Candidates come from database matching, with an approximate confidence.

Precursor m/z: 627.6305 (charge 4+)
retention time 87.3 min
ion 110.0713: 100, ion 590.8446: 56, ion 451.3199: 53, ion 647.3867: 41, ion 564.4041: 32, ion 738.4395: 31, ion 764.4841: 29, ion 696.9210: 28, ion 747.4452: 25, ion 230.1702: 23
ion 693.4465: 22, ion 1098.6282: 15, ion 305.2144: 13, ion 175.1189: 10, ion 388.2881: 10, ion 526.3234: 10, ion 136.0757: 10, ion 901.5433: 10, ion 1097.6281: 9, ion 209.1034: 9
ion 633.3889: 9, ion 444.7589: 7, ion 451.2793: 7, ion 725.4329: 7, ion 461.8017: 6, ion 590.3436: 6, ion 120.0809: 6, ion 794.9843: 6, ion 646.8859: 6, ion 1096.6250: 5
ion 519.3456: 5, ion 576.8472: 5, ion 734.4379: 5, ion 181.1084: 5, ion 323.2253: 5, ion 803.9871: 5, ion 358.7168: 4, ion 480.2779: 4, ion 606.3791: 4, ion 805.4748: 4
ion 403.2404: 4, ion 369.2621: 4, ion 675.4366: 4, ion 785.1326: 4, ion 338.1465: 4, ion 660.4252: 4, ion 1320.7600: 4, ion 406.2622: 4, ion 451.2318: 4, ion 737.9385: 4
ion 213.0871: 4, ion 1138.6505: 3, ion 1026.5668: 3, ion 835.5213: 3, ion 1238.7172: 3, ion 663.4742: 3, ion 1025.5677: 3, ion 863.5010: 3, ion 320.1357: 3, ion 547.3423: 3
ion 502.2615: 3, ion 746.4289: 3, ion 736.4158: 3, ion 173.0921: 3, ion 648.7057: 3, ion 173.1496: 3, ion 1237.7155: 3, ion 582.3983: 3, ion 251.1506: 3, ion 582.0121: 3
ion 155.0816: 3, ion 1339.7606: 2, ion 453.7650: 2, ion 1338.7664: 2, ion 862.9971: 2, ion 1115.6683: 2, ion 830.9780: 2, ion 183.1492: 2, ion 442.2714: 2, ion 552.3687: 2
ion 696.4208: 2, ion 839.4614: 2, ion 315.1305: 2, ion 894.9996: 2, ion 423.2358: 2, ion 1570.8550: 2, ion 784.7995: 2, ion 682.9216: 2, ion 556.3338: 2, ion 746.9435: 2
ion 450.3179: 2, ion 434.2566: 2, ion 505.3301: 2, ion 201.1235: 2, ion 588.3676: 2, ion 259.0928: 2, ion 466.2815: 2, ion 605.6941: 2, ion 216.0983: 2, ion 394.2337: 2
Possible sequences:
  [+304.2071]-K[+304.2071]GQEEIVTLHAEIK[+304.2071] (confidence 0.99)
Mods: a TMTpro tag on the N-terminus, a TMTpro tag on K1 and a TMTpro tag on K14 | Monoisotopic mass: 2506.4941 Da | Matched intensity: 65% | Species: Homo sapiens | Measured neutral mass: 2506.493 Da | Order not shown by the fragments: G2-Q3
Fragment ions: 110.0713 = immonium H; 590.8446 = b5++; 451.3199 = y1; 647.3867 = b6++; 564.4041 = y2; 738.4395 = b8-H2O++; 764.4841 = y4; 696.9210 = b7++; 747.4452 = b8++; 693.4465 = y3; 305.2144 = whole tag; 526.3234 = b4++; 901.5433 = y5; 209.1034 = HA internal; 451.2793 = y5++; 461.8017 = b3++; 794.9843 = b9-H2O++; 181.1084 = HA-CO internal; 803.9871 = b9++; 369.2621 = b1++; 675.4366 = y3-H2O; 338.1465 = HAE internal; 451.2318 = LHAE internal; 320.1357 = HAE-H2O internal; 648.7057 = b12+++; 251.1506 = LH internal; 582.0121 = b10+++; 1115.6683 = y7; 442.2714 = y5-H2O++; 315.1305 = GQE internal; 423.2358 = TLHA internal; 201.1235 = VT internal; 259.0928 = EE internal; 605.6941 = b11+++

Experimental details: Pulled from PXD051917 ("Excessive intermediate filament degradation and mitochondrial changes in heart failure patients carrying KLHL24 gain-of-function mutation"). Taxonomy: Homo sapiens. Digestion was done with trypsin. Acquisition: HCD on Orbitrap Exploris 480.